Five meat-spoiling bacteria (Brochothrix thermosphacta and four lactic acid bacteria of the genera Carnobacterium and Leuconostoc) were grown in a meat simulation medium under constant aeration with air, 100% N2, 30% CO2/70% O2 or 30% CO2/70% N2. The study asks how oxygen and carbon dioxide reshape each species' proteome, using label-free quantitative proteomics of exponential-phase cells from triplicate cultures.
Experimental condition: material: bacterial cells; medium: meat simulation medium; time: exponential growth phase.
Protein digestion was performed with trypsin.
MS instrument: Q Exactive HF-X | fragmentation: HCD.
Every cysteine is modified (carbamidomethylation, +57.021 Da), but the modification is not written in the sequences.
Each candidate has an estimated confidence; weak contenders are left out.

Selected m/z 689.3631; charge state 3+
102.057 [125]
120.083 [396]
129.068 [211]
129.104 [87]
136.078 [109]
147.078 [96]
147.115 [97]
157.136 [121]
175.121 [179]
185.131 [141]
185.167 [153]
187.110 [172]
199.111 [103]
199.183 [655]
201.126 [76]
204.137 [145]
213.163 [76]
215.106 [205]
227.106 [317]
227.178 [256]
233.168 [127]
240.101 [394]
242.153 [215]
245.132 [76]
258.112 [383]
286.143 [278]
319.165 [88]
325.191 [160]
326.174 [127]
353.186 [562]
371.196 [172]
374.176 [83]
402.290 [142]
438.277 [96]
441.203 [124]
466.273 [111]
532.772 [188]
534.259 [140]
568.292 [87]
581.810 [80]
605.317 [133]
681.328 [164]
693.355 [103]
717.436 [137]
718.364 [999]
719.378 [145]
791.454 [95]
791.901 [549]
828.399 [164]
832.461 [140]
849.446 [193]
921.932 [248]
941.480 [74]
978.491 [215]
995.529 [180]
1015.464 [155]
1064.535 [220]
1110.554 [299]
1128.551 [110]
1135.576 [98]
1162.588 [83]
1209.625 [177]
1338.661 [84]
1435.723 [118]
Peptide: EQLIFPEVDYDTVDKVR 0.99
Theoretical neutral mass: 2065.0368 Da; Precursor error: +14.8 ppm; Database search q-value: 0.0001; Protein: Large ribosomal subunit protein uL5 (rplE, A0AAW9KBD3); Residues: 134-150; Protein's organism: Carnobacterium maltaromaticum
Peak assignments:
ion	m/z
y1 +R	175.121
y3 +KV	402.290
y6 +TVD	717.436
y7 +D	832.461
y8 +Y	995.529
y9 +D	1110.554
y10 +V	1209.625
y10^2+	605.317
y11 +E	1338.661
y12 +P	1435.723
y12^2+	718.364
y13^2+ +F	791.901
b2 +EQ	258.112
b3 +L	371.196
y8-NH3	978.491
b2-H2O	240.101
b3-H2O	353.186
b4-H2O	466.273
a1	102.057
internal VD-CO	187.110
internal PE-CO	199.111
internal LI-CO	199.183
internal TV	201.126
internal VD	215.106
internal PE	227.106
internal LI	227.178
internal QL	242.153
internal FP	245.132
internal PEV	326.174
internal FPE	374.176
internal PEVD	441.203
imm F	120.083
imm Y	136.078